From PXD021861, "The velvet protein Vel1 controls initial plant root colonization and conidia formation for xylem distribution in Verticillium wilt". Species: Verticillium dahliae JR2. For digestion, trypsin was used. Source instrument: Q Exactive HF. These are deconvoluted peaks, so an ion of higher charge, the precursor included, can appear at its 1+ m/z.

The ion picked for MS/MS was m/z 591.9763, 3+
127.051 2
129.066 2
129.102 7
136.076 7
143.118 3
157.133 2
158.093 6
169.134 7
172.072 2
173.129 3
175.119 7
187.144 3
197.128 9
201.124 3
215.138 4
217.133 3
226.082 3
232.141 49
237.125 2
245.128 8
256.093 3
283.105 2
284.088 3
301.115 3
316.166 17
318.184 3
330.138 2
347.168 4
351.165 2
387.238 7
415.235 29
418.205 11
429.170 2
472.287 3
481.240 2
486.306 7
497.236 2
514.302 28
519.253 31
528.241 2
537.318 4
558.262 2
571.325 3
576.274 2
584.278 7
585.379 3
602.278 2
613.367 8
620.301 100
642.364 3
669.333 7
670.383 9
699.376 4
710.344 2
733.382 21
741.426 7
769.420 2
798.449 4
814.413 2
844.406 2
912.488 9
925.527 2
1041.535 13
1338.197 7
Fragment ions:
| m/z | ion |
|---|---|
| 175.12 | y1 +R |
| 232.14 | y2 +G |
| 347.17 | y3 +D |
| 418.21 | y4 +A |
| 519.25 | y5 +T |
| 620.30 | y6 +T |
| 733.38 | y7 +I |
| 197.13 | b2 +VP |
| 415.24 | b4 +FA |
| 514.30 | b5 +V |
| 613.37 | b6 +V |
| 670.38 | b7 +G |
| 741.43 | b8 +A |
| 798.45 | b9 +G |
| 912.49 | b10 +N |
| 1041.54 | b11 +E |
| 158.09 | y1-NH3 |
| 330.14 | y3-NH3 |
| 844.41 | y8-H2O |
| 169.13 | a2 |
| 387.24 | a4 |
| 486.31 | a5 |
| 585.38 | a6 |
| 129.07 | internal GA |
| 172.07 | internal GN |
| 187.14 | internal IT-CO |
| 215.14 | internal IT |
| 217.13 | internal PF-CO |
| 245.13 | internal PF |
| 283.11 | internal GNE-H2O |
| 301.12 | internal GNE |
| 316.17 | internal PFA |
| 571.33 | internal PFAVVG |
Candidate sequences: {"VPFAVVGAGNEITTADGR": "very high"}
Mods: none
Formula: C77H124N22O26
Monoisotopic mass: 1772.9057 Da
Error: +0.8 ppm
Matched intensity: 81%
Bond coverage: 15 of 17
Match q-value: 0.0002
Neutral mass: 1772.907 Da
Order not fixed by the main ion series: V1-P2, F3-A4